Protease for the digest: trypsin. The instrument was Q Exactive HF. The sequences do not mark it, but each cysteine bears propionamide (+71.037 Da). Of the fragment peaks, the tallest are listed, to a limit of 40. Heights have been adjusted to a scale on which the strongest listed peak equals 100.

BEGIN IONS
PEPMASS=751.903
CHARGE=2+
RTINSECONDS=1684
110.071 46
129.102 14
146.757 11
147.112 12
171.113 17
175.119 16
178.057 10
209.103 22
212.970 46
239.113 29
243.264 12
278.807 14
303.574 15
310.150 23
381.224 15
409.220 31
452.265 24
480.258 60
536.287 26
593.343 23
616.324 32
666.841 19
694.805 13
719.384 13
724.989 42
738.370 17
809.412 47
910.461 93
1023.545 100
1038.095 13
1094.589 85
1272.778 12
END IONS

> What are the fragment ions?
110.071  immonium H
171.113  b2
175.119  y1
209.103  internal-HA
239.113  internal-TH
310.150  internal-THA
381.224  a4
409.220  b4
452.265  a5
480.258  b5
536.287  y4
593.343  b6
616.324  y11++
666.841  y12++
738.370  y6
809.412  y7
910.461  y8
1023.545  y9
1094.589  y10

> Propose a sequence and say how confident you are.
AVTHALTATTPYTR (confident)

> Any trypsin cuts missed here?
The peptide contains none.

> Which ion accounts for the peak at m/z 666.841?
You are looking at y12++ at m/z 666.841, which corresponds to the last 12 residues (THALTATTPYTR), charge 2+.

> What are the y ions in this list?
y1, y4, y6, y7, y8, y9, y10, y11 and y12.

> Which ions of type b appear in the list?
b2, b4, b5 and b6.